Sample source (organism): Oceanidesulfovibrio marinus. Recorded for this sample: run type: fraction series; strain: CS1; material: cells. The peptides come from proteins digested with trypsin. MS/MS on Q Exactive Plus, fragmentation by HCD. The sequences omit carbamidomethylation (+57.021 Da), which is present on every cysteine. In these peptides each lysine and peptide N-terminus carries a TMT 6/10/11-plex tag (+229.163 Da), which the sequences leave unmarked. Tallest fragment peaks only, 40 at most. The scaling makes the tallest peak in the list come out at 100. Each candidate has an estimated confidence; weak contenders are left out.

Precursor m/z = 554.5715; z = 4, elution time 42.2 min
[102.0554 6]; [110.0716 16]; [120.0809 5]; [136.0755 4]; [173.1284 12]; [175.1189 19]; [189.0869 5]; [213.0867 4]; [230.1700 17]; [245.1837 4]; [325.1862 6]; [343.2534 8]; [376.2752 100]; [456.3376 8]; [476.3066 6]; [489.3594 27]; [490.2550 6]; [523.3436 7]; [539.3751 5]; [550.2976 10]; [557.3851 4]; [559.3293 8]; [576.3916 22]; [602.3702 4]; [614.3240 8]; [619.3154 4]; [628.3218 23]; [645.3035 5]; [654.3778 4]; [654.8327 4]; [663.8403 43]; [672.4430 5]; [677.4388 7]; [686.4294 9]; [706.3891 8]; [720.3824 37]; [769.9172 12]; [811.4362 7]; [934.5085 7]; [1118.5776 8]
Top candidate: LLTETSEDHALVTSLK, 0.99
PTMs: only the fixed ones
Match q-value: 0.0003
Protein: Pyruvate:ferredoxin oxidoreductase (nifJ, A0ABX6NC80)
Position in protein: 935-950
Stretches of unproven order: T5-D8
Assigned peaks: imm. E 102.06; imm. H 110.07; int(TS) 189.09; intact tag 230.17; y_2 2+ 245.18; b_1 343.25; y_1 376.28; b_2 456.34; y_2 489.36; b_3-H2O 539.38; b_3 557.39; y_3 576.39; b_9-H2O 2+ 619.32; b_9 2+ 628.32; b_10-H2O 2+ 654.83; b_10 2+ 663.84; y_4 677.44; b_4 686.43; y_11-NH3 2+ 706.39; b_11 2+ 720.38; b_12 2+ 769.92; b_13-H2O 2+ 811.44; b_8 1118.58